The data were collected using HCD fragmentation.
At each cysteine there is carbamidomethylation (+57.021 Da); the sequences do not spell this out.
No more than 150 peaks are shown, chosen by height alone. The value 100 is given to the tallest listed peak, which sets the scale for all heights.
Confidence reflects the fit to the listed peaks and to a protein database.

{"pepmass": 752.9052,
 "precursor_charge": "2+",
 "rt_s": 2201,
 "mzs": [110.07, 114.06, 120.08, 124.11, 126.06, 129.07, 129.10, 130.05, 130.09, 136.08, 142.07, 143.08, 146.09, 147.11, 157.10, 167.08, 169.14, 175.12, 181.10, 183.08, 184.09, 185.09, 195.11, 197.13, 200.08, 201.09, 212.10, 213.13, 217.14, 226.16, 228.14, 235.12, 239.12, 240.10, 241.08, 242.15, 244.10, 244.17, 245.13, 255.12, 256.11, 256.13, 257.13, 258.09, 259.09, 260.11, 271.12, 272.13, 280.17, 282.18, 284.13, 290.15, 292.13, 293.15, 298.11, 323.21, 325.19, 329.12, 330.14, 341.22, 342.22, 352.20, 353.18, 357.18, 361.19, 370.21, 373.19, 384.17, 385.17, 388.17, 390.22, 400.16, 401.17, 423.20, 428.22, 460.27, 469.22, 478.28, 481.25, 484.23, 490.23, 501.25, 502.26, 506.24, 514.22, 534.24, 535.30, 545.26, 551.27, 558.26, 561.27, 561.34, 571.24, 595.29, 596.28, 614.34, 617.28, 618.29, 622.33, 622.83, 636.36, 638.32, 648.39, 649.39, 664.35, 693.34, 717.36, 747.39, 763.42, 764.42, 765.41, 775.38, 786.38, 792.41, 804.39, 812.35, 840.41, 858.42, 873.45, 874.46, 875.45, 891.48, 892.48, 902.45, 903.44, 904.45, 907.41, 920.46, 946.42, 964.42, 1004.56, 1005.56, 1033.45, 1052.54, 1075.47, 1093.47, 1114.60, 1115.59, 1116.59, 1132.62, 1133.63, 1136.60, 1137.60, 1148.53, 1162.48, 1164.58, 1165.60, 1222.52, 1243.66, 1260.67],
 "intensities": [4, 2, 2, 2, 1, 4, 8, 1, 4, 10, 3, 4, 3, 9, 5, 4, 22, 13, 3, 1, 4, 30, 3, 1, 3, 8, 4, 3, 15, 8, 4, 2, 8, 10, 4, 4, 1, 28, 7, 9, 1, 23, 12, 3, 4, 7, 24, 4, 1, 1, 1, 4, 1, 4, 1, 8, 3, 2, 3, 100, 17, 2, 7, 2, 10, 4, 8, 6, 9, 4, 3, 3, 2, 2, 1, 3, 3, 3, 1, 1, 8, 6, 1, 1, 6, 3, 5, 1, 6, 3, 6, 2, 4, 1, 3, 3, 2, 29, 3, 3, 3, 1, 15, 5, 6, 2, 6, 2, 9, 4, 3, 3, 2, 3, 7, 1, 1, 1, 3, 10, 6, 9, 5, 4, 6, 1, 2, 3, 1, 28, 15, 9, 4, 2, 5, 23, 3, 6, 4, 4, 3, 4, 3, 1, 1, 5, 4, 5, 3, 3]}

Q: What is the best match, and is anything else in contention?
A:
#1 LMQQLQDLGHPPK (confidence 99%)

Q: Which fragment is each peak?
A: 341.22 [y3], 244.17 [y2], 342.22 [y3 13C], 648.39 [y6], 217.14 [a2], 1004.56 [y9], 874.46 [y8-NH3], 763.42 [y7], 891.48 [y8], 147.11 [y1], 1005.56 [y9 13C], 129.10 [y1-H2O], 323.21 [y3-H2O], 373.19 [b3], 226.16 [y2-H2O], 245.13 [b2], 1115.59 [y10-NH3], 501.25 [b4], 892.48 [y8 13C], 535.30 [y5], 649.39 [y6 13C], 1164.58 [b10], 388.17 [internal MQQ], 370.21 [internal QQL], 764.42 [y7 13C], 1116.59 [y10-NH3 13C], 1132.62 [y10], 130.09 [y1-NH3], 110.07 [immonium H], 1136.60 [a10], 873.45 [y8-H2O], 622.33 [y11-NH3²⁺], 614.34 [b5], 1243.66 [y11-NH3], 1137.60 [a10 13C], 478.28 [y4], 460.27 [y4-H2O], 1114.60 [y10-H2O], 622.83 [y11-NH3²⁺ 13C], 1133.63 [y10 13C], 1260.67 [y11], 423.20 [internal DLGH], 357.18 [internal LQD], 484.23 [b4-NH3], 502.26 [b4 13C], 840.41 [b7-NH3]

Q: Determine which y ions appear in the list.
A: y1, y2, y3, y4, y5, y6, y7, y8, y9, y10 and y11.